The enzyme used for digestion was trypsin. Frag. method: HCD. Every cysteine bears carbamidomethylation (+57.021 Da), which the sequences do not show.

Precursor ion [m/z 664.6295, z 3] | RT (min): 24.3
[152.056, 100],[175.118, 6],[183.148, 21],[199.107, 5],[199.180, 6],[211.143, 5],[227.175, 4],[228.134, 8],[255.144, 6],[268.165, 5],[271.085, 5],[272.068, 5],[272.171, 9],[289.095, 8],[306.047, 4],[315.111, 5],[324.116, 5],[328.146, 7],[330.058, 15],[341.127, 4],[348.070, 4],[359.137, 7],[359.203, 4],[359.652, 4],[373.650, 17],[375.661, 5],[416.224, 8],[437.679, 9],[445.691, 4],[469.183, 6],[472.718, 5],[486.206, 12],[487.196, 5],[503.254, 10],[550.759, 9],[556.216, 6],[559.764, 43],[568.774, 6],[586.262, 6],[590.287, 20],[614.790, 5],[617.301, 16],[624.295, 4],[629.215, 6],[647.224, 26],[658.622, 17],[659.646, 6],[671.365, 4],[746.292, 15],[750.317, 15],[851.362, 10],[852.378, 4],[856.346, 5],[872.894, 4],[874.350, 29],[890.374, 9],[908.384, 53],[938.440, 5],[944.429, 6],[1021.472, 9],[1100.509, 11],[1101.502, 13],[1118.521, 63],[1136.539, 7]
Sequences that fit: {"QCPTCVQPLGTCSSGSPR": 0.99}
Modified residues: only the fixed ones; Chemical formula: C78H130N26O29S3; Calculated monoisotopic mass: 1990.8659 Da; Error: +0.4 ppm; Matched intensity: 65%; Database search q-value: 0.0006; Neutral mass: 1990.867 Da; Order taken from the database: Q1-C2, P3-T4
Peaks accounted for:
175.118,y1
183.148,internal-PL-28
199.107,internal-PT
211.143,internal-PL
228.134,internal-VQ
255.144,y2-17
268.165,internal-PLG
271.085,b2-18
272.068,b2-17
272.171,y2
289.095,b2
341.127,internal-CPT-18
359.137,internal-CPT
359.203,y3
375.661,y7^2+
416.224,y4
445.691,y9-18^2+
469.183,b4-18
487.196,b4
503.254,y5
550.759,y11-18^2+
559.764,y11^2+
586.262,internal-PTCVQ
590.287,y6
614.790,y12-18^2+
629.215,b5-18
647.224,b5
658.622,precursor-18^3+
746.292,b6
750.317,y7
851.362,y8
856.346,b7-18
874.350,b7
890.374,y9-18
908.384,y9
1021.472,y10
1100.509,y11-18
1101.502,y11-17
1118.521,y11